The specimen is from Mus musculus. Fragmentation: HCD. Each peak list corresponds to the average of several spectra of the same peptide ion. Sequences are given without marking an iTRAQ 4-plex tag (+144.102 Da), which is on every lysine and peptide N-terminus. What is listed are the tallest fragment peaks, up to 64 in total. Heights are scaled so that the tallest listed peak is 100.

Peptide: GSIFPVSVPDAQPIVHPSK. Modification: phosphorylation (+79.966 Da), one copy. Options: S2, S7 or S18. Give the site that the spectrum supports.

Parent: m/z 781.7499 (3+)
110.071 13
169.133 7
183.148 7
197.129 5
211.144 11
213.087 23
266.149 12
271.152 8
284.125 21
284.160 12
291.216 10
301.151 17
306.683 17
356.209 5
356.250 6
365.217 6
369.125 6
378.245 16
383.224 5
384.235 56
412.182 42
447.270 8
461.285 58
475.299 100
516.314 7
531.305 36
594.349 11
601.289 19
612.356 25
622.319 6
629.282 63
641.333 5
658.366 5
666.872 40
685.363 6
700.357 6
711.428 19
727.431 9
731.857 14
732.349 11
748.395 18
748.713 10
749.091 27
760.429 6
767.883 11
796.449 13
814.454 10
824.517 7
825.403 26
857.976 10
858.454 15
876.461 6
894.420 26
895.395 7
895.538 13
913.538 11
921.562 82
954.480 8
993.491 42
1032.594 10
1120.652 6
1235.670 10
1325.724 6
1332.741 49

The residue carrying it is S2: GS[Phospho]IFPVSVPDAQPIVHPSK. The modification must be on S2, not on S7, to fit b4 at 629.282, b6 at 825.403 and y15 2+ at 857.976. The ions y3 at 475.299, b4 at 629.282 and y7 at 921.562 fit S2 and not S18.

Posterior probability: 0.99
Fragment matches: 110.07 = immonium H | 169.13 = internal-PV-CO | 183.15 = internal-PI-CO | 197.13 = internal-PV | 211.14 = internal-PI | 213.09 = internal-PD | 266.15 = internal-PVS-H2O | 271.15 = b2-H3PO4 | 284.13 = internal-PDA | 284.16 = internal-PVS | 291.22 = y1 | 306.68 = y4 2+ | 369.13 = b2 | 378.25 = y2 | 383.22 = internal-PVSV | 384.24 = b3-H3PO4 | 412.18 = internal-PDAQ | 447.27 = internal-PIVH | 461.29 = y7 2+ | 475.30 = y3 | 516.31 = y8-H2O 2+ | 531.31 = b4-H3PO4 | 594.35 = y4-H2O | 601.29 = a4 | 612.36 = y4 | 622.32 = internal-PDAQPI | 629.28 = b4 | 658.37 = y11-NH3 2+ | 666.87 = y11 2+ | 711.43 = y5 | 727.43 = b6-H3PO4 | 749.09 = p-H3PO4 3+ | 814.45 = b7-H3PO4 | 824.52 = y6 | 825.40 = b6 | 857.98 = y15 2+ | 894.42 = b7-H2O | 913.54 = b8-H3PO4 | 921.56 = y7 | 993.49 = b8-H2O | 1032.59 = y8-NH3 | 1120.65 = y9 | 1235.67 = y10 | 1332.74 = y11